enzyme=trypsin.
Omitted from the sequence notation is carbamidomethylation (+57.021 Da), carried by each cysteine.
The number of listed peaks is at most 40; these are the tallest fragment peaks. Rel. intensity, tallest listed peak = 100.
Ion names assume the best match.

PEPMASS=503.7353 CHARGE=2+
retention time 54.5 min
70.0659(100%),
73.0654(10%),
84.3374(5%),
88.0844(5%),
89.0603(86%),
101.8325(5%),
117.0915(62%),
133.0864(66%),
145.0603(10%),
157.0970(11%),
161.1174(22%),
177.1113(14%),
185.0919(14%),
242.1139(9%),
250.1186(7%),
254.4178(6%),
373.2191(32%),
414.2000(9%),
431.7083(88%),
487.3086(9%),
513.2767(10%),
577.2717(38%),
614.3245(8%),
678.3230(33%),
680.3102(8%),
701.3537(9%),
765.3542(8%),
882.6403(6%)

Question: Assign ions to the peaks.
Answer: y3 +PTR (373.22) | y5 +GM[Oxidation] (577.27) | y6 +T (678.32) | y7 +S (765.35) | y8++ +P (431.71) | b2 +SG (145.06) | b3 +P (242.11) | y5-CH4SO (513.28) | y6-CH4SO (614.32) | y7-CH4SO (701.35) | internal PS-CO (157.10) | internal PS (185.09) | imm(P) (70.07)

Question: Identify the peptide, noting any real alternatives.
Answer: SGPSTGM[Oxidation]PTR [0.99]

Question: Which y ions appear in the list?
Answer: y3, y5, y6, y7 and y8.